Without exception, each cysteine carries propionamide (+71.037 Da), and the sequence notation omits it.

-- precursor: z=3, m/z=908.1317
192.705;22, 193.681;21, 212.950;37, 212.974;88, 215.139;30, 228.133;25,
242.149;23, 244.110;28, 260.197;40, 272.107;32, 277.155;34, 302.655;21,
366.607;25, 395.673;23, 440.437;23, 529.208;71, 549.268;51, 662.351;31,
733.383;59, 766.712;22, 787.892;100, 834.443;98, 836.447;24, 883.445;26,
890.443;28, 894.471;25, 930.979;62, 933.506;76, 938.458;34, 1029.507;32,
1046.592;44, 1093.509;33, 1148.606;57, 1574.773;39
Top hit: YLLQYQEPIPCEQLVTALCDIK 90%
Elemental formula: C123H196N28O37S2; Calculated mass: 2721.3758 Da; Precursor mass error: -0.9 ppm; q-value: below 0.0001; Protein match: Proteasome subunit alpha type-4 (PSMA4, Q3ZCK9); Protein positions: 97-118; Species: Bos taurus
Peak labels: y13++ 787.89, y7 834.44, y8 933.51, int. PCEQ 529.21, y6 733.38, b9 1148.61, y4 549.27, y9 1046.59, y2 260.20, y13 1574.77, b2 277.16, b7 938.46, int. PC 272.11, y5 662.35, int. PC-CO 244.11, int. LQ 242.15

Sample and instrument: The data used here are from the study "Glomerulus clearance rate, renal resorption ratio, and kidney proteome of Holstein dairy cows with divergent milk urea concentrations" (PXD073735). The sample was obtained from Bos taurus. Proteins were subjected to digestion with trypsin. Run on Q Exactive HF.